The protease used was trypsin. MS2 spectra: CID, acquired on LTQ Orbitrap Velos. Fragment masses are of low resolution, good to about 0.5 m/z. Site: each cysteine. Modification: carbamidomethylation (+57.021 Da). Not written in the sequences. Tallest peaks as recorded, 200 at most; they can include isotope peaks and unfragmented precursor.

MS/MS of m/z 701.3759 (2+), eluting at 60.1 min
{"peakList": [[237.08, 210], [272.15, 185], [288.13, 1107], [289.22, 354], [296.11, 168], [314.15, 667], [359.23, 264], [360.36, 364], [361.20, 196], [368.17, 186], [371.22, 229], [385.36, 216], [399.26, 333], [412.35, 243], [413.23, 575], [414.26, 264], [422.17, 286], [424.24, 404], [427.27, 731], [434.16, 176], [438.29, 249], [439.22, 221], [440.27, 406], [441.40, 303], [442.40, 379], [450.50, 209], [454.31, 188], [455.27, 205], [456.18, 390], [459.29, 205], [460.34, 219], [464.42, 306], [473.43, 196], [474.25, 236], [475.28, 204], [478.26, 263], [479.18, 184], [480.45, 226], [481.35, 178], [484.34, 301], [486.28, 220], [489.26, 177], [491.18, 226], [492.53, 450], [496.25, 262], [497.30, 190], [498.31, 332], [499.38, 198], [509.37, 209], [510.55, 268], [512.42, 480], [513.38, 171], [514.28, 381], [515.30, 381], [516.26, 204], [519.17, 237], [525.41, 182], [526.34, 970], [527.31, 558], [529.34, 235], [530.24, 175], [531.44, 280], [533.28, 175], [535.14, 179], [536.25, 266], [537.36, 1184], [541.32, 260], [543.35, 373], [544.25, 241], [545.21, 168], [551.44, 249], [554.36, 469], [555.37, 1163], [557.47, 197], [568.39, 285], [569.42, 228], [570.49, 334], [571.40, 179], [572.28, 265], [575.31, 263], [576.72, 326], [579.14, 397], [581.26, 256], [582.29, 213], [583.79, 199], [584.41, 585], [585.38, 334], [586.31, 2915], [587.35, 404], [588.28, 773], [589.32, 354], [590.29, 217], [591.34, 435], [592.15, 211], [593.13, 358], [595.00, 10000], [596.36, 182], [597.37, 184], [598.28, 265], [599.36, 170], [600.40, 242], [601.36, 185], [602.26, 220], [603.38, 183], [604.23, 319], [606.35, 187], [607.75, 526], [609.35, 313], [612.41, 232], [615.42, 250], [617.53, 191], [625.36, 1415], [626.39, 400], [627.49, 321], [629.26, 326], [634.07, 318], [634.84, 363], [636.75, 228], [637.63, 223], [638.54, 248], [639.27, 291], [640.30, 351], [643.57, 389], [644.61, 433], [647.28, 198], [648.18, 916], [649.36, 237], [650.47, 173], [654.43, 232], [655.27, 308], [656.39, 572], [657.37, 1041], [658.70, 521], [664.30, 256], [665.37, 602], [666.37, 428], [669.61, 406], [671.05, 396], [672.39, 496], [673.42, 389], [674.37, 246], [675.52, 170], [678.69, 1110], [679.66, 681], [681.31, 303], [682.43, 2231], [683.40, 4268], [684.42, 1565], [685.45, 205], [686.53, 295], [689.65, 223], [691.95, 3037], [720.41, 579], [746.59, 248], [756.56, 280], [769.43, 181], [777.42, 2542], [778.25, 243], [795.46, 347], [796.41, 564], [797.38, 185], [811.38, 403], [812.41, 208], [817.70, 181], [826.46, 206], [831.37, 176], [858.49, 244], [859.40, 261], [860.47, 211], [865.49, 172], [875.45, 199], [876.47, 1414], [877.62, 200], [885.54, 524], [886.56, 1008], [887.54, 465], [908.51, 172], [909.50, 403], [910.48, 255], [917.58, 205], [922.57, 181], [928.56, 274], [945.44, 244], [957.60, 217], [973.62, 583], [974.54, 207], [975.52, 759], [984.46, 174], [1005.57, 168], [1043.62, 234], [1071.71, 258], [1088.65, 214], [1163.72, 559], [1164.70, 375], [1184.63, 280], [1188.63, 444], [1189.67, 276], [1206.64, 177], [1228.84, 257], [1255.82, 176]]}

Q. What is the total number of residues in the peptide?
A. 13 residues.

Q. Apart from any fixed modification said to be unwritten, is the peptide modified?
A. No modification to report.

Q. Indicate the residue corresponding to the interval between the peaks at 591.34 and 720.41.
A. The gap is 129.07, which matches glutamate (E), residue mass 129.04.

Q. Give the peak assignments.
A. [(691.95, "prec-H2O(2+)"), (777.42, "y7"), (682.43, "b7"), (625.36, "b6"), (876.47, "y8"), (526.34, "b5"), (975.52, "y9"), (427.27, "b4"), (314.15, "b3"), (720.41, "y6"), (591.34, "y5"), (811.38, "b8"), (626.39, "b6+i"), (399.26, "a4"), (498.31, "a5"), (1184.63, "b11"), (778.25, "y7+i"), (1088.65, "y10"), (592.15, "y5+i"), (812.41, "b8+i"), (459.29, "y4-H2O"), (877.62, "y8+i")]

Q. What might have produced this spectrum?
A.
1) LAEIVVGENQMAK | 99%

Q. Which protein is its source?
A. Acetyltransferase component of pyruvate dehydrogenase complex (pdhC, Q1D8Y6), residues 178 to 190.

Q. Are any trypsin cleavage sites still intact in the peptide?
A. Missed cleavages: none.

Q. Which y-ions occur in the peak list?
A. y5, y6, y7, y8, y9 and y10.

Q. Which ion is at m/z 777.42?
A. The peak at m/z 777.42 belongs to y7, i.e. the last 7 residues (GENQMAK), charge 1+.